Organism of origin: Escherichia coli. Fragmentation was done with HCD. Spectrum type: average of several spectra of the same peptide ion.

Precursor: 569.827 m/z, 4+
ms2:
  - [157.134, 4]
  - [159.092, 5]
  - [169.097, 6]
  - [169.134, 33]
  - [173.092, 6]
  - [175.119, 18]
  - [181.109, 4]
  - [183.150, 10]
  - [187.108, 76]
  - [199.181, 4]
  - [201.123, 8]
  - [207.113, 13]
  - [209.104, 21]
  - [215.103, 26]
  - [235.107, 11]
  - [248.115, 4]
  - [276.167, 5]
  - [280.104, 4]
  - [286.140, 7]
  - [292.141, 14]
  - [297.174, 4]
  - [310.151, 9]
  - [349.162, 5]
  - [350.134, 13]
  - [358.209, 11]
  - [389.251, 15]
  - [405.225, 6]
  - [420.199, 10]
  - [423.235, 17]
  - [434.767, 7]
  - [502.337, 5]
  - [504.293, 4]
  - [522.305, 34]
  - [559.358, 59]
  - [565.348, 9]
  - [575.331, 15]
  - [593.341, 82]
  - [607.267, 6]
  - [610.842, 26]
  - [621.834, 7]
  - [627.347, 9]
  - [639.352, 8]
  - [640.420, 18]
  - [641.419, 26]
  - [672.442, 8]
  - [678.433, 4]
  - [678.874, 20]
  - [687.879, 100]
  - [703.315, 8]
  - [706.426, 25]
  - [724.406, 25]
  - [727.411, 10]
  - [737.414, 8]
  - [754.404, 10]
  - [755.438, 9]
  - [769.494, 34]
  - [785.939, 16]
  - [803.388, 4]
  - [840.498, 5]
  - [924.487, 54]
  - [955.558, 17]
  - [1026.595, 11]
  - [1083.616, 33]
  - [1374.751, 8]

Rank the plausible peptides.
HATLVALPVPGHGAGEPIGILTR
Confidence: very high

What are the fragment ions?
173.09 internal-AT, 175.12 y1, 181.11 a2, 209.10 b2, 276.17 y2, 292.14 b3-H2O, 297.17 b6(2+), 310.15 b3, 349.16 internal-PGHG, 389.25 y3, 405.23 b4-H2O, 420.20 internal-PGHGA, 423.24 b4, 502.34 y4, 504.29 b5-H2O, 522.31 b5, 559.36 y5, 565.35 a6, 575.33 b6-H2O, 593.34 b6, 610.84 y12(2+), 639.35 y13(2+), 672.44 y6, 678.43 a7, 678.87 y14-H2O(2+), 687.88 y14(2+), 706.43 b7, 737.41 y15(2+), 754.40 b16(2+), 769.49 y7, 785.94 y16(2+), 955.56 y9, 1026.60 y10, 1083.62 y11, 1374.75 y14

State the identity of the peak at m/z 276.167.
The peak at m/z 276.167 is the ion y2, which here means the last 2 residues (TR), charge 1+.

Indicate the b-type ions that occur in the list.
b2, b3, b4, b5, b6, b7 and b16.